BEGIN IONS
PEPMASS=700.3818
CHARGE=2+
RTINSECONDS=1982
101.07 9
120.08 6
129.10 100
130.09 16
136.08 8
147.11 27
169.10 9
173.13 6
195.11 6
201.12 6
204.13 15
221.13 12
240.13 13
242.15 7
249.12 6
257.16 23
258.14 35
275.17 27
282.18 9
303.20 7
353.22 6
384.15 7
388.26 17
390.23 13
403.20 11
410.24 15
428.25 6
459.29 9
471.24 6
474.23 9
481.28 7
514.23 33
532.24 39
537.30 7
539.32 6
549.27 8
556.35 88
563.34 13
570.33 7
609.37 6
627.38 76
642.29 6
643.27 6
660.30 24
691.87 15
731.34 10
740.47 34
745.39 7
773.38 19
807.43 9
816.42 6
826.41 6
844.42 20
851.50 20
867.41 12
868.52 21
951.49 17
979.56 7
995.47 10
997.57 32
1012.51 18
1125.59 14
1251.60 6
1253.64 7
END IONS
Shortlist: {"(pyro)-EYKEQIAPALQK": "favoured"}
Observed mass: 1398.749 Da
Interpreted peaks: y1 (147.11), y2 (275.17), y3 (388.26), y4 (459.29), y5 (556.35), y6 (627.38), y7 (740.47), y8 (868.52), y9 (997.57), y10 2+ (563.34), b3 (403.20), b4 (532.24), b5 (660.30), b6 (773.38), b7 (844.42), b8 2+ (471.24), b9 (1012.51), b10 (1125.59), b11 (1253.64), y1-H2O (129.10), y1-NH3 (130.09), y2-H2O (257.16), y2-NH3 (258.14), y5-NH3 (539.32), y8-NH3 (851.50), y9-H2O (979.56), b4-H2O (514.23), b5-H2O (642.29), b5-NH3 (643.27), b7-H2O (826.41), a6 (745.39), a7 (816.42), p-NH3 2+ (691.87), internal-AP (169.10), internal-APA (240.13), internal-QI (242.15), internal-IAP (282.18), internal-IAPA (353.22), internal-QIAP (410.24), internal-YKEQ (549.27), immonium Q (101.07), immonium Y (136.08)

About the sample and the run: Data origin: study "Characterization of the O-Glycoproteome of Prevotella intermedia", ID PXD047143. Material from Prevotella intermedia ATCC 25611 = DSM 20706 was analysed. Protein cleavage by trypsin. MS instrument: Orbitrap Fusion Lumos.